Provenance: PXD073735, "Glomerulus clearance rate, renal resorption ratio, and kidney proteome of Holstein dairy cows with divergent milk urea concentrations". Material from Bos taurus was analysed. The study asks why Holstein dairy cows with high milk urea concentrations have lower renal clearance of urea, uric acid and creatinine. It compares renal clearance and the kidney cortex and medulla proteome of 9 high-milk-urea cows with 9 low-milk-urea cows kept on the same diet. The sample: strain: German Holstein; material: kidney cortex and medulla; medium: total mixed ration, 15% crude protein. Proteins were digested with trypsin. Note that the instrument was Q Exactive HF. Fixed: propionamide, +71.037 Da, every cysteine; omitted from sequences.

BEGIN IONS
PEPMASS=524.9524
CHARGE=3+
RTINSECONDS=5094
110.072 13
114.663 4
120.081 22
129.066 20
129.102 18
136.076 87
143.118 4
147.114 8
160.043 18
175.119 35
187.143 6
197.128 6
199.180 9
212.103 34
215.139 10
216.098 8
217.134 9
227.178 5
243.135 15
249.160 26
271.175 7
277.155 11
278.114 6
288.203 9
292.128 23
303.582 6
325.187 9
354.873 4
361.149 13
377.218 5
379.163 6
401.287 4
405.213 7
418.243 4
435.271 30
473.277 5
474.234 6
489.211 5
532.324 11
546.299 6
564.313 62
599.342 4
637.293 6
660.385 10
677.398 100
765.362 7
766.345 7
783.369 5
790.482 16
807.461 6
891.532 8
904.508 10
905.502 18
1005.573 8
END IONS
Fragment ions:
120.081: immonium F
129.066: b2
136.076: immonium Y
175.119: y1
187.143: internal TL-CO
197.128: internal TL-H2O
215.139: internal TL
216.098: internal NT
249.160: internal YI-CO
271.175: y2-NH3
277.155: internal YI
278.114: internal YN
288.203: y2
292.128: b3
361.149: internal YNT-H2O
377.218: a4
379.163: internal YNT
405.213: b4
418.243: y3-NH3
435.271: y3
546.299: y4-H2O
564.313: y4
677.398: y5
765.362: b7-H2O
766.345: b7-NH3
783.369: b7
790.482: y6
891.532: y7
1005.573: y8
Candidate sequences: {"GAYIYNTLIEFIR": 0.99}
Modified residues: none | Chemical formula: C75H113N17O20 | Theoretical neutral mass: 1571.8348 Da | Mass error: +0.4 ppm | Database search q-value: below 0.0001 | Taxon: Bos taurus | Precursor neutral mass: 1571.835 Da | Stretches of unproven order: G1-A2
Probable co-eluting peptide: ELVPNIPFQMLLR, 3+, precursor 523.97. Ions: b2 243.135, y3 401.287, y4 532.324, y5 660.385, y7 904.508